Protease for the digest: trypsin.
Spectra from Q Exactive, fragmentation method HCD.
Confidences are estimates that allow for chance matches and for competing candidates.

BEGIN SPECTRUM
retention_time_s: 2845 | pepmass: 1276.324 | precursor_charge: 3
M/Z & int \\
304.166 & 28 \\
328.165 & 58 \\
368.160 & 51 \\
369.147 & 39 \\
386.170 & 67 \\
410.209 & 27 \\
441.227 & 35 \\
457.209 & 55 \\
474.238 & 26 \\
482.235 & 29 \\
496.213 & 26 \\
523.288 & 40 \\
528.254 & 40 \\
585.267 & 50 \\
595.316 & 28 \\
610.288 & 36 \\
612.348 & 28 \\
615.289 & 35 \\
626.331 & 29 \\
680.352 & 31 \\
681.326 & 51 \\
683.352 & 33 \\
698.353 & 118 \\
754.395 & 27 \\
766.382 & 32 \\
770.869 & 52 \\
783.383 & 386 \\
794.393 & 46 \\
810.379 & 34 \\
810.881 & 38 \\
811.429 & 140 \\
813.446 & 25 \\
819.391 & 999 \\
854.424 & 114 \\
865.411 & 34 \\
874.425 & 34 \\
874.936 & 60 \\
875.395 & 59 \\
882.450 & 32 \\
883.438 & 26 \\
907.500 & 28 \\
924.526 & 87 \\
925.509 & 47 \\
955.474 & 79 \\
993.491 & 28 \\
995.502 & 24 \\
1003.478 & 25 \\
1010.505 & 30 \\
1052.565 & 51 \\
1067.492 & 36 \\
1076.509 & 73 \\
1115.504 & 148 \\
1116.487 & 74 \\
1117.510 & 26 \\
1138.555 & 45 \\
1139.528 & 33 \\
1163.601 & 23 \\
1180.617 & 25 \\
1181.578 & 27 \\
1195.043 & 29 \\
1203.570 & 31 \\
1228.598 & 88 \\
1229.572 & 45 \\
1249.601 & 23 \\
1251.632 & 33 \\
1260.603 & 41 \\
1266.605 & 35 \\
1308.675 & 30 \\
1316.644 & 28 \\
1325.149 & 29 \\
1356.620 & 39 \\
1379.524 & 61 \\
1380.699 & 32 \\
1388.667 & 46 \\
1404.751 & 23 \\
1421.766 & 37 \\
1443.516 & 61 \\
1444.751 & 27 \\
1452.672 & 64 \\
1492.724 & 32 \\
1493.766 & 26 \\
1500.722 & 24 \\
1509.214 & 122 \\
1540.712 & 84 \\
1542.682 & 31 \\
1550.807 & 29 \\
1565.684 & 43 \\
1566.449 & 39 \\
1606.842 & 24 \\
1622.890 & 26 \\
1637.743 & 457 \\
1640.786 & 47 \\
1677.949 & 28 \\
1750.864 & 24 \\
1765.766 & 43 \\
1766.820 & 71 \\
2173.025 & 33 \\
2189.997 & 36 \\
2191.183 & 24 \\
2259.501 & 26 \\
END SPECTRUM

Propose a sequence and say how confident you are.
AQQEQLLLQKQLQQQQQQPPSQLC[Carbamidomethyl]TAPASSHER (90%)

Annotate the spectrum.
y2 304.166; b3 328.165; internal QQE-H2O 368.160; internal QQE 386.170; internal QPPS 410.209; y3 441.227; b4 457.209; y4 528.254; b5 585.267; y5 615.289; b6-H2O 680.352; b6-NH3 681.326; b6 698.353; y14^2 770.869; y7 783.383; b7-NH3 794.393; y15-H2O^2 810.379; y15-NH3^2 810.881; b7 811.429; y15^2 819.391; y8 854.424; y16-H2O^2 874.425; y16^2 883.438; b8-NH3 907.500; b8 924.526; y9 955.474; b9 1052.565; y10 1115.504; y20^2 1139.528; y21-NH3^2 1195.043; y21^2 1203.570; y11 1228.598; y12 1356.620; y14 1540.712; b28^2 1606.842; y15 1637.743; b14 1677.949

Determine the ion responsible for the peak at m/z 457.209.
The ion observed at m/z 457.209 is b4. It represents the first 4 residues (AQQE), charge 1+.

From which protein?
PALM2-AKAP2 fusion protein (PALM2AKAP2, Q9Y2D5), residues 504 to 536.

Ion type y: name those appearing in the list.
y2, y3, y4, y5, y7, y8, y9, y10, y11, y12, y14, y15, y16, y20 and y21.